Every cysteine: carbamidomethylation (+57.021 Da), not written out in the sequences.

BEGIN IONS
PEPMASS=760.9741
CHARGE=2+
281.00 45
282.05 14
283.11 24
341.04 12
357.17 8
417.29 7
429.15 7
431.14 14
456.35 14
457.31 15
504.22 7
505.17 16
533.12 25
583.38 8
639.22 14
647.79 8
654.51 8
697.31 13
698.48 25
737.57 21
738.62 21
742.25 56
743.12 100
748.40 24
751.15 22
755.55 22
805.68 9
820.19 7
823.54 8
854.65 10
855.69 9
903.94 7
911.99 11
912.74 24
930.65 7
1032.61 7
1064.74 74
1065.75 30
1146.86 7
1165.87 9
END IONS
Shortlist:
1. LLETPLVGPLIISR - very high, 99%
Chemical formula: C71H125N17O19
Monoisotopic mass: 1519.9338 Da
Matched intensity: 32%
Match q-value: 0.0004
Order not shown by the fragments: L1-E3, P5-L6, P9-I11, I12-R14
Explained peaks: 457.31 b4+, 533.12 y10++, 698.48 y6+, 737.57 y7-H2O+, 755.55 y7+, 823.54 b8+, 854.65 y8+, 1064.74 y10+, 1065.75 y10+ M+1, 1146.86 b11+, 1165.87 y11+

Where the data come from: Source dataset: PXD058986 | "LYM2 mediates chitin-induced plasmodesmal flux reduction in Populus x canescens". The sample originates from Populus tremula x Populus alba. The study asks whether poplar LYM2 paralogs and PcLYM2-2 splice variants are made as proteins and bind chitin. Leaf protein extracts of soil-grown grey poplar were enriched on chitin magnetic beads, and the pull-downs were separated by SDS-PAGE, digested in-gel and analysed by LC-MS/MS; there is no control group. Conditions of this sample: strain: INRA 717-1B4; material: leaf; extract: chitin bead affinity pull-down, SDS-PAGE gel slice in-gel tryptic digest. Protease: trypsin. The peptides were measured on LTQ Orbitrap Velos. Fragment masses are of low resolution, good to about 0.5 m/z.